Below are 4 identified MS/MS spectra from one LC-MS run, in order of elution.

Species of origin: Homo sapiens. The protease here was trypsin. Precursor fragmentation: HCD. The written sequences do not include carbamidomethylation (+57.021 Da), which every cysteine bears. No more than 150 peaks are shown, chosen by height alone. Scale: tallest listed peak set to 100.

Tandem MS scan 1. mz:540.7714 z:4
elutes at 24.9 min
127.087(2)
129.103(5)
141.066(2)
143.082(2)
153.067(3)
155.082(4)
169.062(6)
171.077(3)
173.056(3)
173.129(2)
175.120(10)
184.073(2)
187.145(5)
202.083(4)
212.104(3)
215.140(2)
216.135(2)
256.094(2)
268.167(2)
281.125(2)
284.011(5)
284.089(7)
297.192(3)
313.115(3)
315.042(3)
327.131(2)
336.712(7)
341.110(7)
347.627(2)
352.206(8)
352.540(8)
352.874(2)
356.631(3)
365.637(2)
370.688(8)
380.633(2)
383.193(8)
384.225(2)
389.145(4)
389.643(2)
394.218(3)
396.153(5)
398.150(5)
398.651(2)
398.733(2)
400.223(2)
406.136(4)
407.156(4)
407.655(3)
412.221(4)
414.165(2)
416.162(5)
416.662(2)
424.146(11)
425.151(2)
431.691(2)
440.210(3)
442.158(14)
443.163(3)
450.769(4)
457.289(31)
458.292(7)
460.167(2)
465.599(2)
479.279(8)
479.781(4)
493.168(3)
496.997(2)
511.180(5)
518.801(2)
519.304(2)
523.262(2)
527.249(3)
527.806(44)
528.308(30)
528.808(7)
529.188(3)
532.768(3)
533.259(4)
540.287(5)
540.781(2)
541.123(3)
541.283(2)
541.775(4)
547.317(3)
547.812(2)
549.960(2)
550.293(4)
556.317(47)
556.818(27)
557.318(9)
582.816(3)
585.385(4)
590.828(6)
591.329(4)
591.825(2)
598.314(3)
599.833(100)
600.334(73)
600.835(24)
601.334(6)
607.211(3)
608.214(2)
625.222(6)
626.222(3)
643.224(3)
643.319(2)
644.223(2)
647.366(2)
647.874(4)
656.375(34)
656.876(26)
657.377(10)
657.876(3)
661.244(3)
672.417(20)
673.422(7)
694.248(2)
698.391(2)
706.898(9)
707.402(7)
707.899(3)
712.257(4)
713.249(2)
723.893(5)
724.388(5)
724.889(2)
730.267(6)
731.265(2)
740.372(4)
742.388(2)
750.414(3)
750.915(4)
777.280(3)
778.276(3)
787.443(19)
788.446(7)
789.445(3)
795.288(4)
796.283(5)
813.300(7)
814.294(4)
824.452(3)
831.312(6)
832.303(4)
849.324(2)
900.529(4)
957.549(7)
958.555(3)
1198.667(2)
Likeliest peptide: EGN[Deamidated]GTSNSTLSGPGLDSKPGKR
Chance of being right: 0.99
Precursor mass error: +5.1 ppm | Bonds covered: 14 of 21 | Residues whose order the peaks leave open: E1-T5, S6-N7, P19-K21
Fragment matches: y1 (175.12), y4 (457.29), y5 (585.39), y6 (672.42), y6²⁺ (336.71), y7 (787.44), y8 (900.53), y8²⁺ (450.77), y9 (957.55), y9²⁺ (479.28), y10²⁺ (527.81), y10³⁺ (352.21), y11²⁺ (556.32), y12 (1198.67), y12²⁺ (599.83), y12³⁺ (400.22), y13²⁺ (656.38), y14²⁺ (706.90), y15²⁺ (750.41), b5 (460.17), b7 (661.24), b9 (849.32), y10-H2O²⁺ (518.80), y12-H2O²⁺ (590.83), y13-H2O²⁺ (647.37), y14-NH3²⁺ (698.39), b2-H2O (169.06), b3-H2O (284.09), b4-H2O (341.11), b5-H2O (442.16), b6-H2O (529.19), b8-H2O (730.27), b9-H2O (831.31), b9-NH3 (832.30), int(GP-CO) (127.09), int(GP) (155.08), int(GN[Deamidated]) (173.06), int(SN-H2O) (184.07), int(TL-CO) (187.15), int(SN) (202.08), int(GPG) (212.10), int(TL) (215.14), int(SK) (216.14), int(PGL) (268.17), int(PGLD) (383.19), y10³⁺ iso1 (352.54), y10³⁺ iso2 (352.87), b5-H2O iso1 (443.16), y4 iso1 (458.29), y9²⁺ iso1 (479.78), y10-H2O²⁺ iso1 (519.30), y10²⁺ iso1 (528.31), y10²⁺ iso2 (528.81), y11²⁺ iso1 (556.82), y11²⁺ iso2 (557.32), y12-H2O²⁺ iso1 (591.33), y12-H2O²⁺ iso2 (591.83), y12²⁺ iso1 (600.33), y12²⁺ iso2 (600.84), y12²⁺ iso3 (601.33), y13²⁺ iso1 (656.88), y13²⁺ iso2 (657.38), y13²⁺ iso3 (657.88), y6 iso1 (673.42), y14²⁺ iso1 (707.40), y14²⁺ iso2 (707.90), b8-H2O iso1 (731.27), y15²⁺ iso1 (750.92), y7 iso1 (788.45), y7 iso2 (789.45), y9 iso1 (958.56)

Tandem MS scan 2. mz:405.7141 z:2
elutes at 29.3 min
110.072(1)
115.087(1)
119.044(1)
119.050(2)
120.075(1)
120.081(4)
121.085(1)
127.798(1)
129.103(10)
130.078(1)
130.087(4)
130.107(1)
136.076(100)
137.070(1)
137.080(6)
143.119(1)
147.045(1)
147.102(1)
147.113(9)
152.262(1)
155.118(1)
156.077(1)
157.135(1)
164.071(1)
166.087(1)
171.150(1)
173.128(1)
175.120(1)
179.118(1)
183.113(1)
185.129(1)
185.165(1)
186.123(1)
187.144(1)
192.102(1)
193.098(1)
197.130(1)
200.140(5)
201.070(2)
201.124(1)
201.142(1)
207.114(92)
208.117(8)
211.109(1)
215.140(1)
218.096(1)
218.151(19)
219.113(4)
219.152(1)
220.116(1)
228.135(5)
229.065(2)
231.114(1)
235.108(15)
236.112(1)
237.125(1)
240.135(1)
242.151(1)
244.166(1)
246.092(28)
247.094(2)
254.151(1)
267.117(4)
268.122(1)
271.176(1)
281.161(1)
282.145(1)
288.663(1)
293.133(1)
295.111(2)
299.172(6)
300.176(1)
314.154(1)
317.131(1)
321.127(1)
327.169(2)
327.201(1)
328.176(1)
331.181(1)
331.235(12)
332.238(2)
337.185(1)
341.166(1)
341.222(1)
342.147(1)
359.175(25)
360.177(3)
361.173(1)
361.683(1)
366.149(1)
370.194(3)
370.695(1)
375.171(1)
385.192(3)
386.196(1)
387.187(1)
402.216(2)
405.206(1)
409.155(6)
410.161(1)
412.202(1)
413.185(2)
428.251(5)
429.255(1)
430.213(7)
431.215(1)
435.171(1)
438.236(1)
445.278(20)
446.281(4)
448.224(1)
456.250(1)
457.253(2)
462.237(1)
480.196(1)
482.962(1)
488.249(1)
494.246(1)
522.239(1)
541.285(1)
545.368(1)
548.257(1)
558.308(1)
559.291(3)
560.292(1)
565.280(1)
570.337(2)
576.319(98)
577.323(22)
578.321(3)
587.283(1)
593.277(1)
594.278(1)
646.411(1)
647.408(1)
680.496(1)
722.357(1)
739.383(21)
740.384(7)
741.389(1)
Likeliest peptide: AYMNLAK
Chance of being right: 0.99
Precursor mass error: +3.8 ppm | Bonds covered: 6 of 6 | Residues whose order the peaks leave open: none
Fragment matches: y1 (147.11), y2 (218.15), y3 (331.24), y4 (445.28), y5 (576.32), y5²⁺ (288.66), y6 (739.38), y6²⁺ (370.19), b2 (235.11), b3 (366.15), b4 (480.20), b5 (593.28), y1-H2O (129.10), y1-NH3 (130.09), y2-H2O (200.14), y2-NH3 (201.12), y4-NH3 (428.25), y5-NH3 (559.29), y6-NH3 (722.36), y6-NH3²⁺ (361.68), a2 (207.11), a5 (565.28), int(LA-CO) (157.14), int(LA) (185.13), int(MN-CO) (218.10), int(NL) (228.14), int(MN) (246.09), int(YM-CO) (267.12), int(YM) (295.11), int(NLA) (299.17), int(MNL) (359.18), int(YMN) (409.16), int(MNLA) (430.21), int(YMNL) (522.24), imm. Y (136.08), y1-H2O iso1 (130.11), imm. Y iso1 (137.08), y2-H2O iso1 (201.14), a2 iso1 (208.12), y2 iso1 (219.15), b2 iso1 (236.11), int(MN) iso1 (247.09), int(YM-CO) iso1 (268.12), int(NLA) iso1 (300.18), y3 iso1 (332.24), int(MNL) iso1 (360.18), y6²⁺ iso1 (370.70), int(YMN) iso1 (410.16), y4-NH3 iso1 (429.26), int(MNLA) iso1 (431.22), y4 iso1 (446.28), y5-NH3 iso1 (560.29), y5 iso1 (577.32), y5 iso2 (578.32), b5 iso1 (594.28), y6 iso1 (740.38), y6 iso2 (741.39)

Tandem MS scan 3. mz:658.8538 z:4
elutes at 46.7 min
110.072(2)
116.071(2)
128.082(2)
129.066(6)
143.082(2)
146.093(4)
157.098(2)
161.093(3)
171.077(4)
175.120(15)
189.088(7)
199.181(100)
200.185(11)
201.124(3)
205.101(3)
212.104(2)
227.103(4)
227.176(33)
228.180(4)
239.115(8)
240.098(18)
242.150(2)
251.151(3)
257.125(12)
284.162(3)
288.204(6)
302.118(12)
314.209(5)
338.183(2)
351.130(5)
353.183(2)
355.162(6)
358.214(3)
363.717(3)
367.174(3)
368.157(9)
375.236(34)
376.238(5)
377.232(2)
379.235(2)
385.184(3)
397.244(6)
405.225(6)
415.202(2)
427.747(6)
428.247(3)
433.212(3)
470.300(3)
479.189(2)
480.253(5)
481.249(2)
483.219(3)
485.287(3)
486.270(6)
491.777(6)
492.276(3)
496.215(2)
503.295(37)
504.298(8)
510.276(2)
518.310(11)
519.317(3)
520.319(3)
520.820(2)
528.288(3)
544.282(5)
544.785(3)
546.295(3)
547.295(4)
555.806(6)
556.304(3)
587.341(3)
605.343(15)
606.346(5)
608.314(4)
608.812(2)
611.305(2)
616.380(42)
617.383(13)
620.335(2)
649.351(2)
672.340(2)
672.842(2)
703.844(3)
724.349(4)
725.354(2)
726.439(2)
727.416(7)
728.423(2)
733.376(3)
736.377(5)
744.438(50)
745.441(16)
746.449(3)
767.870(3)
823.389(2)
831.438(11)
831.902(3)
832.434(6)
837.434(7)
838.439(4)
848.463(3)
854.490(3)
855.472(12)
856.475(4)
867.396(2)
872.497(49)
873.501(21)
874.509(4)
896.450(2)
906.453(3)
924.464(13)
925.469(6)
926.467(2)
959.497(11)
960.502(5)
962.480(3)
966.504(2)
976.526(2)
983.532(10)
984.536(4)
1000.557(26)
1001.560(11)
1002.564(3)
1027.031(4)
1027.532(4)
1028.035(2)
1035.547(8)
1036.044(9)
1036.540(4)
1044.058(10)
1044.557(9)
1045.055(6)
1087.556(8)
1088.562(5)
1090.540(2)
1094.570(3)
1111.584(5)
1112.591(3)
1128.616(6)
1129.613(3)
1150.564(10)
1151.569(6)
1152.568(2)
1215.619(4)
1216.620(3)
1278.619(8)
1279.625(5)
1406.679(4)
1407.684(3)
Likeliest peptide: LISTMPGIHLSPEQQQQQLQSLR
Chance of being right: 0.99
Precursor mass error: +2.2 ppm | Bonds covered: 12 of 22 | Residues whose order the peaks leave open: T4-M5, P6-Q14
Fragment matches: y1 (175.12), y2 (288.20), y3 (375.24), y4 (503.30), y5 (616.38), y6 (744.44), y7 (872.50), y8 (1000.56), y9 (1128.62), y18²⁺ (1044.06), b2 (227.18), b3 (314.21), b5 (546.30), y3-NH3 (358.21), y4-H2O (485.29), y4-NH3 (486.27), y6-NH3 (727.42), y6-H2O²⁺ (363.72), y7-H2O (854.49), y7-NH3 (855.47), y7-H2O²⁺ (427.75), y8-NH3 (983.53), y8-H2O²⁺ (491.78), y9-NH3 (1111.58), y9-H2O²⁺ (555.81), y12-NH3²⁺ (733.38), y18-NH3²⁺ (1035.55), b4-H2O (397.24), b5-H2O (528.29), a2 (199.18), int(ST-CO) (161.09), int(ST-H2O) (171.08), int(ST) (189.09), int(IS) (201.12), int(PE) (227.10), int(QL) (242.15), int(IH) (251.15), int(QQ) (257.13), int(HLS) (338.18), int(PEQ) (355.16), int(QQQ) (385.18), int(PGIH) (405.23), int(ISTM) (433.21), int(PEQQ) (483.22), int(PGIHL) (518.31), int(PGIHLS) (605.34), imm. H (110.07), a2 iso1 (200.19), b2 iso1 (228.18), y3 iso1 (376.24), y7-H2O²⁺ iso1 (428.25), y8-H2O²⁺ iso1 (492.28), y4 iso1 (504.30), int(PGIHL) iso1 (519.32), y9-H2O²⁺ iso1 (556.30), int(PGIHLS) iso1 (606.35), y5 iso1 (617.38), y6-NH3 iso1 (728.42), y6 iso1 (745.44), y6 iso2 (746.45), y7-NH3 iso1 (856.48), y7 iso1 (873.50), y7 iso2 (874.51), y8-NH3 iso1 (984.54), y8 iso1 (1001.56), y8 iso2 (1002.56), y18-NH3²⁺ iso1 (1036.04), y18-NH3²⁺ iso2 (1036.54), y18²⁺ iso1 (1044.56), y18²⁺ iso2 (1045.06), y9-NH3 iso1 (1112.59), y9 iso1 (1129.61)

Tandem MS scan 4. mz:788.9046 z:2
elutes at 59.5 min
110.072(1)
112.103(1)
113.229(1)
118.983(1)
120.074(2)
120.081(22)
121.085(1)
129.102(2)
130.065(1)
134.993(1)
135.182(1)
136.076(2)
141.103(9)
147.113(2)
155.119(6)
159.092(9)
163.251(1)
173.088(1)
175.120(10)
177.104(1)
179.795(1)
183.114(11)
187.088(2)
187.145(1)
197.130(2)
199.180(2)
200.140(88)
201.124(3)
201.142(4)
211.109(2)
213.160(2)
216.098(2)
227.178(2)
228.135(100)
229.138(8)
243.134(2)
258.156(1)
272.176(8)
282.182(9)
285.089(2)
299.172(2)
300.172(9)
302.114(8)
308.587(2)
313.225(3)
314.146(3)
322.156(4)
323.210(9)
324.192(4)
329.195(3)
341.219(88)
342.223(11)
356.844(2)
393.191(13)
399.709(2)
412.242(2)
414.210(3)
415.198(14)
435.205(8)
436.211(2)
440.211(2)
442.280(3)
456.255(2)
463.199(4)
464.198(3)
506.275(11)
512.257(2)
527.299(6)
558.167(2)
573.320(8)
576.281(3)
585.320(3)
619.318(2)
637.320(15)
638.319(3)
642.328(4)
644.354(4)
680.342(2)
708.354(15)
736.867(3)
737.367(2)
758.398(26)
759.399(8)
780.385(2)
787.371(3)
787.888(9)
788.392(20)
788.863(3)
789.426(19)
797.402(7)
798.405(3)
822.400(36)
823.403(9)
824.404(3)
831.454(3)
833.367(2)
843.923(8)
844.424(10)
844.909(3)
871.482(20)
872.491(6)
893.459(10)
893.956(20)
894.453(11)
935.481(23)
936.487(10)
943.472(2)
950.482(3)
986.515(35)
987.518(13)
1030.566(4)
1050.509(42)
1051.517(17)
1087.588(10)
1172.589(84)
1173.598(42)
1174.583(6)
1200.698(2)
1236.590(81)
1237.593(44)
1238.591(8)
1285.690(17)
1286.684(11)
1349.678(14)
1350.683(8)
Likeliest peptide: NLIWDINAMLAM[Oxidation]R
Chance of being right: 0.99
Precursor mass error: +2.8 ppm | Bonds covered: 11 of 12 | Residues whose order the peaks leave open: N1-L2
Fragment matches: y1 (175.12), y2 (322.16), y3 (393.19), y4 (506.28), y5 (637.32), y6 (708.35), y7 (822.40), y8 (935.48), y9 (1050.51), y10 (1236.59), y11 (1349.68), b2 (228.14), b3 (341.22), b4 (527.30), b5 (642.33), y2-CH4SO (258.16), y3-CH4SO (329.20), y4-CH4SO (442.28), y5-CH4SO (573.32), y6-CH4SO (644.35), y7-CH4SO (758.40), y8-CH4SO (871.48), y9-CH4SO (986.52), y10-CH4SO (1172.59), b2-NH3 (211.11), b3-H2O (323.21), b3-NH3 (324.19), a2 (200.14), a3 (313.23), p-NH3²⁺ (780.39), int(LI-CO) (199.18), int(LI) (227.18), int(IW-CO) (272.18), int(INA) (299.17), int(IW) (300.17), int(WD) (302.11), int(IWD) (415.20), imm. W (159.09), a2 iso1 (201.14), b2 iso1 (229.14), b3 iso1 (342.22), y5 iso1 (638.32), y7-CH4SO iso1 (759.40), y7 iso1 (823.40), y7 iso2 (824.40), y8-CH4SO iso1 (872.49), y8 iso1 (936.49), y9-CH4SO iso1 (987.52), y9 iso1 (1051.52), y10-CH4SO iso1 (1173.60), y10 iso1 (1237.59), y10 iso2 (1238.59), y11 iso1 (1350.68)